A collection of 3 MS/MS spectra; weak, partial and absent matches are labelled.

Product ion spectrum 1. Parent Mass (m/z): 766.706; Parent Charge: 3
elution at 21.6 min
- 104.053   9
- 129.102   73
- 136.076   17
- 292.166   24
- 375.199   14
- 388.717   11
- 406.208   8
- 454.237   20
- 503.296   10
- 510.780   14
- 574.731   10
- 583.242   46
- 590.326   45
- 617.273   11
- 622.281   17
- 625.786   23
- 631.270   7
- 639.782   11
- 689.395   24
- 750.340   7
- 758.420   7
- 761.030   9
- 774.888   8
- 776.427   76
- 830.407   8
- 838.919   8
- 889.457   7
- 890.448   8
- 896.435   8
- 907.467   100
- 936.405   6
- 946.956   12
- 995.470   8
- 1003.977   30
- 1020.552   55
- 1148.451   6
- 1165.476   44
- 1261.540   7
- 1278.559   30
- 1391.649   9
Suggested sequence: YKNTDQGENDIIMSVSKNGGK
Confidence: possible
Lower-ranked matches: YKNTDQGENDLIMSVSKNGGK - possible
I/L variants: identical fragment masses.
Ion assignments, taking the likeliest candidate:
- 104.053   9 [M immonium]
- 129.102   73 [y1-H2O]
- 136.076   17 [Y immonium]
- 292.166   24 [b2]
- 375.199   14 [y4]
- 388.717   11 [y8²⁺]
- 406.208   8 [b3]
- 454.237   20 [y9²⁺]
- 503.296   10 [y5]
- 510.780   14 [y10²⁺]
- 574.731   10 [b10-NH3²⁺]
- 583.242   46 [b10²⁺]
- 590.326   45 [y6]
- 617.273   11 [?]
- 622.281   17 [b5]
- 625.786   23 [?]
- 631.270   7 [b11-NH3²⁺]
- 639.782   11 [b11²⁺]
- 689.395   24 [y7]
- 750.340   7 [b6]
- 758.420   7 [y8-H2O]
- 761.030   9 [prec-NH3³⁺]
- 774.888   8 [y15²⁺]
- 776.427   76 [y8]
- 830.407   8 [y16-NH3²⁺]
- 838.919   8 [y16²⁺]
- 889.457   7 [y9-H2O]
- 890.448   8 [y9-NH3]
- 896.435   8 [y17²⁺]
- 907.467   100 [y9]
- 936.405   6 [b8]
- 946.956   12 [y18²⁺]
- 995.470   8 [y19-NH3²⁺]
- 1003.977   30 [y19²⁺]
- 1020.552   55 [y10]
- 1148.451   6 [b10-NH3]
- 1165.476   44 [b10]
- 1261.540   7 [b11-NH3]
- 1278.559   30 [b11]
- 1391.649   9 [b12]

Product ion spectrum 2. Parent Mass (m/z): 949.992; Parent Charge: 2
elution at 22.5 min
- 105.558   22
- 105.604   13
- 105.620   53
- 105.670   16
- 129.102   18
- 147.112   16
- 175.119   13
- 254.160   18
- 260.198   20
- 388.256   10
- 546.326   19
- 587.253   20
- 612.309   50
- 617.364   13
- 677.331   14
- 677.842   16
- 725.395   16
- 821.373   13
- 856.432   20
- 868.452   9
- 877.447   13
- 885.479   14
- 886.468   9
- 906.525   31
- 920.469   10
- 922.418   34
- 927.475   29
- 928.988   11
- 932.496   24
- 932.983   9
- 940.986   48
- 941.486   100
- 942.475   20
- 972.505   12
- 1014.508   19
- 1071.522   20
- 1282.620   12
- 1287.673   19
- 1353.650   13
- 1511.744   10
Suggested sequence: RPSGVDIMASGPNAGTQLK
Confidence: confident
Cleavages seen: 12 of 18; Species: Akkermansia muciniphila; Residues whose order the peaks leave open: R1-P2, S3-D6, P12-N13, G15-T16
Ion assignments:
- 105.558   22 [?]
- 105.604   13 [?]
- 105.620   53 [?]
- 105.670   16 [?]
- 129.102   18 [y1-H2O]
- 147.112   16 [y1]
- 175.119   13 [?]
- 254.160   18 [b2]
- 260.198   20 [y2]
- 388.256   10 [y3]
- 546.326   19 [y5]
- 587.253   20 [?]
- 612.309   50 [b6]
- 617.364   13 [y6]
- 677.331   14 [b14²⁺]
- 677.842   16 [?]
- 725.395   16 [b7]
- 821.373   13 [?]
- 856.432   20 [b8]
- 868.452   9 [y9-NH3]
- 877.447   13 [?]
- 885.479   14 [y9]
- 886.468   9 [?]
- 906.525   31 [?]
- 920.469   10 [?]
- 922.418   34 [?]
- 927.475   29 [b9]
- 928.988   11 [?]
- 932.496   24 [?]
- 932.983   9 [?]
- 940.986   48 [prec-H2O²⁺]
- 941.486   100 [prec-NH3²⁺]
- 942.475   20 [?]
- 972.505   12 [y10]
- 1014.508   19 [b10]
- 1071.522   20 [b11]
- 1282.620   12 [b13]
- 1287.673   19 [y13]
- 1353.650   13 [b14]
- 1511.744   10 [b16]

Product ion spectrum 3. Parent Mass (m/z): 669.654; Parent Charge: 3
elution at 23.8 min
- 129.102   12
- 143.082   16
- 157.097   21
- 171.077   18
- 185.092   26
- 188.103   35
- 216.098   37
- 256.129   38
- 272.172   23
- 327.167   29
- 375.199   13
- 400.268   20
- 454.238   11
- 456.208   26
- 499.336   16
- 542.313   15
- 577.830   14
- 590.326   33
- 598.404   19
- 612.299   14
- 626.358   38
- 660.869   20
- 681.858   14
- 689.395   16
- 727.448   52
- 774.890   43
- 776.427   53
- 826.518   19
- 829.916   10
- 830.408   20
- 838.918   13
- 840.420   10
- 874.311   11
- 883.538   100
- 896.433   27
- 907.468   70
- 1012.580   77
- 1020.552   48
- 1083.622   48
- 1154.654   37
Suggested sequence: NTDQGENDIIMSVSKNGGK
Confidence: possible
Lower-ranked matches: NTDQGENDLIMSVSKNGGK - possible
I/L variants: identical fragment masses.
Ion assignments, taking the likeliest candidate:
- 129.102   12 [y1-H2O]
- 143.082   16 [?]
- 157.097   21 [?]
- 171.077   18 [?]
- 185.092   26 [?]
- 188.103   35 [y4²⁺]
- 216.098   37 [b2]
- 256.129   38 [?]
- 272.172   23 [?]
- 327.167   29 [?]
- 375.199   13 [y4]
- 400.268   20 [?]
- 454.238   11 [y9²⁺]
- 456.208   26 [?]
- 499.336   16 [?]
- 542.313   15 [?]
- 577.830   14 [?]
- 590.326   33 [y6]
- 598.404   19 [?]
- 612.299   14 [?]
- 626.358   38 [?]
- 660.869   20 [?]
- 681.858   14 [y13²⁺]
- 689.395   16 [y7]
- 727.448   52 [?]
- 774.890   43 [y15²⁺]
- 776.427   53 [y8]
- 826.518   19 [?]
- 829.916   10 [y16-H2O²⁺]
- 830.408   20 [y16-NH3²⁺]
- 838.918   13 [y16²⁺]
- 840.420   10 [?]
- 874.311   11 [b8]
- 883.538   100 [?]
- 896.433   27 [y17²⁺]
- 907.468   70 [y9]
- 1012.580   77 [?]
- 1020.552   48 [y10]
- 1083.622   48 [?]
- 1154.654   37 [?]

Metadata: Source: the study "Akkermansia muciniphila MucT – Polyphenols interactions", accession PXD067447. Organism of origin: Akkermansia muciniphila ATCC BAA-835. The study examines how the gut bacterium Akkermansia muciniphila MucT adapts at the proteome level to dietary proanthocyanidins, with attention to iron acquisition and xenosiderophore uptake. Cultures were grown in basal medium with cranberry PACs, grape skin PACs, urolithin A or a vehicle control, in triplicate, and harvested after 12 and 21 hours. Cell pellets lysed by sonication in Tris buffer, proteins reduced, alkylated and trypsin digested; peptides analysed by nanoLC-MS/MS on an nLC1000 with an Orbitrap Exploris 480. Sample conditions: strain: MucT (ATCC BAA-835); material: cells; medium: basal medium; treatment: vehicle control; time: 21 h. Protein digestion was performed with trypsin. Data were collected with HCD fragmentation on Orbitrap Exploris 480.